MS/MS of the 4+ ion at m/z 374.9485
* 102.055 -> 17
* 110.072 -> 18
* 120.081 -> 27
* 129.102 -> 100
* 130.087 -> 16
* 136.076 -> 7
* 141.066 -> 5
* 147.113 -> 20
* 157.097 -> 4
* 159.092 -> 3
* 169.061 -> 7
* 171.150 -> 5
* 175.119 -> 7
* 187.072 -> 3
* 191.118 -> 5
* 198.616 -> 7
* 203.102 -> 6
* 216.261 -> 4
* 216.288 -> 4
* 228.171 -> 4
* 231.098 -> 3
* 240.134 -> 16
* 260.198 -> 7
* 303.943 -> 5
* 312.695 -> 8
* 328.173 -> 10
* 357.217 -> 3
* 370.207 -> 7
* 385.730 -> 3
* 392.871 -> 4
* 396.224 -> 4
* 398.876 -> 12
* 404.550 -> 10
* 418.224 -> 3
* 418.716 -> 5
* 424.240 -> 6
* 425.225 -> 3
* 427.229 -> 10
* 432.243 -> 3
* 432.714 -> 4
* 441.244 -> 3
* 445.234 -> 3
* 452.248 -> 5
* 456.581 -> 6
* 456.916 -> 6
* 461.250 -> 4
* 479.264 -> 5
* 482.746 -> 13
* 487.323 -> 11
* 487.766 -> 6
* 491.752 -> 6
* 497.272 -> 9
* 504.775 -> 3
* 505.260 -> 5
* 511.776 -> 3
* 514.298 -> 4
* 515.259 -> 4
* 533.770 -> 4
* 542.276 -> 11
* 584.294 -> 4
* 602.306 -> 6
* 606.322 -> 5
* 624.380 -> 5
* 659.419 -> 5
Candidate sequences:
- EGVKTENDHINLK (confidence 0.99)
Mods: none; Chemical formula: C63H105N19O23; Share of listed intensity explained: 65%; Backbone bonds with an ion: 11 of 12; Neutral mass: 1495.765 Da
Ion assignments:
- 147.113: y_1
- 260.198: y_2
- 487.323: y_4
- 624.380: y_5
- 312.695: y_5++
- 370.207: y_6++
- 427.229: y_7++
- 491.752: y_8++
- 328.173: y_8+++
- 542.276: y_9++
- 606.322: y_10++
- 404.550: y_10+++
- 456.581: y_12+++
- 187.072: b_2
- 129.102: y_1-H2O
- 130.087: y_1-NH3
- 357.217: y_3-NH3
- 418.224: y_7-H2O++
- 418.716: y_7-NH3++
- 482.746: y_8-H2O++
- 169.061: b_2-H2O
- 396.224: b_4-H2O
- 198.616: b_4-H2O++
- 497.272: b_5-H2O
- 102.055: a_1
- 157.097: int. GV
- 203.102: int. TE-CO
- 228.171: int. VK
- 231.098: int. TE
- 110.072: Imm-H
- 456.916: y_12+++ iso1

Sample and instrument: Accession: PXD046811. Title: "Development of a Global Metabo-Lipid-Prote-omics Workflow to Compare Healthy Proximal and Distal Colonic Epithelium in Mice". Species of origin: Mus musculus. Protein cleavage by trypsin. Setup: Q Exactive HF-X, HCD.